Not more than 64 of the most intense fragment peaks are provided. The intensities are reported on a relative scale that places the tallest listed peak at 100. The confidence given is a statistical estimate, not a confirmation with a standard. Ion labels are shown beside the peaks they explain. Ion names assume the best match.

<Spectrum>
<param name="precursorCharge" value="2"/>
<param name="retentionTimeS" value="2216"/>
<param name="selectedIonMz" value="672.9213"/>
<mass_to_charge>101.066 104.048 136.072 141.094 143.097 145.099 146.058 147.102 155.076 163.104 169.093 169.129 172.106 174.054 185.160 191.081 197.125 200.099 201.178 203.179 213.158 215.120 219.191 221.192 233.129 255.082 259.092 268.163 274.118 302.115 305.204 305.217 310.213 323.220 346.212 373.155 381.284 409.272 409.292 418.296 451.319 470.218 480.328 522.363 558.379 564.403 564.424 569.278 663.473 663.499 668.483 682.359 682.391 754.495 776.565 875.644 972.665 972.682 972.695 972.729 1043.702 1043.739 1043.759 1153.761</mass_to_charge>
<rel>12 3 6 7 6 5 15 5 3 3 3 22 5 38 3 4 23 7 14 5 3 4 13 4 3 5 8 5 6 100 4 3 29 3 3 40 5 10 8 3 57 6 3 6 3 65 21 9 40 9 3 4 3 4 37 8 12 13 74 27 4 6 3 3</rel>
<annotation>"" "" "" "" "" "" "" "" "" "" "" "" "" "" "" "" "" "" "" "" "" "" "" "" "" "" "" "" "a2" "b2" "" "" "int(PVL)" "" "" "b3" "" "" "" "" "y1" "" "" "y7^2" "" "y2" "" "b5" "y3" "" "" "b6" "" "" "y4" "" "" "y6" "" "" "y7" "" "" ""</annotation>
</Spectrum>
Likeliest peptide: [+42.0106]-MQAPVLVLK[+304.2054]
Chance of being right: 0.99
Mods: acetylation on the N-terminus and an iTRAQ 8-plex tag on K9
Molecular formula: C55[13C]7H109N14[15N]O15S
Calculated monoisotopic mass: 1343.8153 Da
Error: +9.4 ppm
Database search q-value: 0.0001
Order not fixed by the main ion series: M1-Q2, P4-V5

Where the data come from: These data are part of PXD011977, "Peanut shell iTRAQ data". Derived from Arachis hypogaea. Sample conditions: run type: fraction series; material: shell; extract: high-pH reversed-phase peptide fraction; itraq channels: mixed treatment conditions. Protein cleavage by trypsin. Recorded on TripleTOF 5600.